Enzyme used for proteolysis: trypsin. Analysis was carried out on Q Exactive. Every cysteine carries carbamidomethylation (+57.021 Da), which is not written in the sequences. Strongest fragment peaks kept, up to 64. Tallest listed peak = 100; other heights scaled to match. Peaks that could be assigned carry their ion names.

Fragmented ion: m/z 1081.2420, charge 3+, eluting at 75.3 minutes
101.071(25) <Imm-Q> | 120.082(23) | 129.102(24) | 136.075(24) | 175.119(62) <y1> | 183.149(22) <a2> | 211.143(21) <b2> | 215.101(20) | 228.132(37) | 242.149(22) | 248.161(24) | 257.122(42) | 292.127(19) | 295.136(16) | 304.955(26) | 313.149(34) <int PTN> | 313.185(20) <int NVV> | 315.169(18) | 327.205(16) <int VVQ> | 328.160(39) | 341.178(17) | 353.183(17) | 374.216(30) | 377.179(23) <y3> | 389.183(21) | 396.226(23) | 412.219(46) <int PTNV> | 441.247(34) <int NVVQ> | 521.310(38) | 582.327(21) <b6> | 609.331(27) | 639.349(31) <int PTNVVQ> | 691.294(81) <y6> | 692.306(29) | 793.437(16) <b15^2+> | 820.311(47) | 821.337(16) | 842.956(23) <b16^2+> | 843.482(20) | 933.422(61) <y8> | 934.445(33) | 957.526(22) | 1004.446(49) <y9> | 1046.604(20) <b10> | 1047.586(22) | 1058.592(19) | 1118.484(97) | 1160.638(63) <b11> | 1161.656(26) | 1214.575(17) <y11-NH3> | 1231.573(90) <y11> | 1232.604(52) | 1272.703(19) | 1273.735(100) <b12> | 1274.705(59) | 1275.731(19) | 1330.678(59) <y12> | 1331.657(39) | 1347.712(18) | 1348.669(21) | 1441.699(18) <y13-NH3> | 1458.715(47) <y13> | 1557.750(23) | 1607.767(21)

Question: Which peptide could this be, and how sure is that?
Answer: IPSGVQITHLNLPTNVVQVLNALEGQESDR (firm, 99%)

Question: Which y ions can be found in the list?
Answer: y1, y3, y6, y8, y9, y11, y12 and y13.

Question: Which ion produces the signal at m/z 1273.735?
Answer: m/z 1273.735 is assigned as b12, that is, the first 12 residues (IPSGVQITHLNL), charge 1+.